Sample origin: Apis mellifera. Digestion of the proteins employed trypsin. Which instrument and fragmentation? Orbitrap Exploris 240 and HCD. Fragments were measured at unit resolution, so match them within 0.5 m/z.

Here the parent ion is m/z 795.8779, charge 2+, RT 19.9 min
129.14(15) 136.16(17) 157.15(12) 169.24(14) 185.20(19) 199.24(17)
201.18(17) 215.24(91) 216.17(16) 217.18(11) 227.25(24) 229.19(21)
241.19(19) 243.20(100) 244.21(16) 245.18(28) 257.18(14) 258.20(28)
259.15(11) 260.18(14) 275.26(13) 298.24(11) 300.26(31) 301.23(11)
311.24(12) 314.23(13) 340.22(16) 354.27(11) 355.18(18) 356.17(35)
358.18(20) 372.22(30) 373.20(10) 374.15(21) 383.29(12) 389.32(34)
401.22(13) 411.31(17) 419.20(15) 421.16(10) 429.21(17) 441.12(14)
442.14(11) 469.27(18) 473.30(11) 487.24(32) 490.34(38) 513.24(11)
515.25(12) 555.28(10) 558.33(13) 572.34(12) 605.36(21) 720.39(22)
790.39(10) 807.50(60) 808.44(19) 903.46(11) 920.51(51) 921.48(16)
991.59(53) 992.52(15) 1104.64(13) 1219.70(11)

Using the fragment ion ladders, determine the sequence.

The precursor at m/z 795.8779 with charge 2+ has a neutral mass of 1589.741 Da.

In the y series, reading runs from the C-terminus and begins at water plus a proton (19.018):
y2 275.26: +256.24 = maybe K/Q + K/Q
y3 389.32: +114.06 = N
y4 490.34: +101.02 = T
y5 605.36: +115.02 = D
y6 720.39: +115.03 = D
y7 807.50: +87.11 = S
y8 920.51: +113.01 = L/I
y9 991.59: +71.08 = A
y10 1104.64: +113.05 = L/I
y11 1219.70: +115.06 = D
From the last y ion to the intact peptide (MH+): 371.05 = residues not identified by this step

b series | from N-terminus | start H+ (1.007):
b2 243.20: +242.19 = a gap that may be E + L/I, or K/Q + N (this step gives no order)
b3 372.22: +129.02 = E
b4 487.24: +115.02 = D

Putting the steps together: <gap 242.19>EDLALSDDTN<gap 256.24>. This is not a full sequence. Leu and Ile weigh the same, so both are written L.

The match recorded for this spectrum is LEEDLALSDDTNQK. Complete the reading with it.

LE accounts for the 242.19 gap (calc. 242.127).
QK accounts for the 256.24 gap (calc. 256.154).
The peptide's calculated mass is 1589.742 Da.

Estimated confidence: 99%
Fragment assignments: y1-H2O at 129.14 | a2 at 215.24 | b2 at 243.20 | y2-H2O at 257.18 | y2-NH3 at 258.20 | y2 at 275.26 | b3-H2O at 354.27 | b3 at 372.22 | b3 13C at 373.20 | y3 at 389.32 | b4-H2O at 469.27 | y4-NH3 at 473.30 | b4 at 487.24 | y4 at 490.34 | a5 at 572.34 | y5 at 605.36 | y6 at 720.39 | y7-NH3 at 790.39 | y7 at 807.50 | y7 13C at 808.44 | y8-NH3 at 903.46 | y8 at 920.51 | y8 13C at 921.48 | y9 at 991.59 | y9 13C at 992.52 | y10 at 1104.64 | y11 at 1219.70